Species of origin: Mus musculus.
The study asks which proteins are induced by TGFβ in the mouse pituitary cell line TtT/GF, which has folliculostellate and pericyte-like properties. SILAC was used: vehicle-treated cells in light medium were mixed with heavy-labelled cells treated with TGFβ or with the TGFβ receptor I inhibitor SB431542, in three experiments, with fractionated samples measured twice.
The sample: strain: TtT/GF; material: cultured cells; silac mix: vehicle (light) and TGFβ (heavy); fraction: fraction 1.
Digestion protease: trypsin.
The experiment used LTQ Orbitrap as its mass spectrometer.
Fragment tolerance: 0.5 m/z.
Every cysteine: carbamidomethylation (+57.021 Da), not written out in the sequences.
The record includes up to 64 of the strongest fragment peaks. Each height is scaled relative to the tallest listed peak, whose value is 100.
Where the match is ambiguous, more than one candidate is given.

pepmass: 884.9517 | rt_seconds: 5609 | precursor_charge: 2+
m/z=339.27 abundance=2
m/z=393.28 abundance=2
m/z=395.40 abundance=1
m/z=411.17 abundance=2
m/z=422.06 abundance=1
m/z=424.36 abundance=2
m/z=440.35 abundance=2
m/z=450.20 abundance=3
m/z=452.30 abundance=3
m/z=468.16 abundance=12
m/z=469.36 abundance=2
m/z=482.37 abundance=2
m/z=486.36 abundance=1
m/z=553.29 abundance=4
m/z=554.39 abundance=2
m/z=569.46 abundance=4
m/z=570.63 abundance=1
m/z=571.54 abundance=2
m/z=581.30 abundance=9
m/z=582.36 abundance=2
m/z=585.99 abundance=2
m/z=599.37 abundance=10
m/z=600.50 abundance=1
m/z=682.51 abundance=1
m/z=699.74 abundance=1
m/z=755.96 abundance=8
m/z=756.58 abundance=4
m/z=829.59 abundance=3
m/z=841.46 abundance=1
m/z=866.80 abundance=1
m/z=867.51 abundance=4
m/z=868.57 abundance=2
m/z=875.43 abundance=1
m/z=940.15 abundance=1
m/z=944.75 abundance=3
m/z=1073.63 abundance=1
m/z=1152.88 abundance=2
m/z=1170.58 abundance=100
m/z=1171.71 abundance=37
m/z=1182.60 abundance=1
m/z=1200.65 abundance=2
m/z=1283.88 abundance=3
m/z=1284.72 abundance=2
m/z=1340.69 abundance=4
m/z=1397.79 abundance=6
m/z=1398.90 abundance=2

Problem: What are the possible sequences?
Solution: EELGGLPEDFLSSLEK(+6.02), 99%

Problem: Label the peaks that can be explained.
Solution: 468.16 b5-H2O, 469.36 b5-H2O isotope, 482.37 y4, 569.46 y5, 570.63 y5 isotope, 571.54 a6, 581.30 b6-H2O, 582.36 b6-H2O isotope, 585.99 y10²⁺, 599.37 b6, 600.50 b6 isotope, 755.96 y14²⁺, 829.59 y7, 944.75 y8, 1170.58 y10, 1171.71 y10 isotope, 1283.88 y11, 1284.72 y11 isotope, 1340.69 y12, 1397.79 y13, 1398.90 y13 isotope

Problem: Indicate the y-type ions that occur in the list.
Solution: y4, y5, y7, y8, y10, y11, y12, y13 and y14.

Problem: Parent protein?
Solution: Thimet oligopeptidase (Thop1, Q8C1A5), residues 194 to 209.

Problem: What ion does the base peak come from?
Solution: The ion y10 gives the peak at m/z 1170.58; it corresponds to the last 10 residues (PEDFLSSLEK), charge 1+.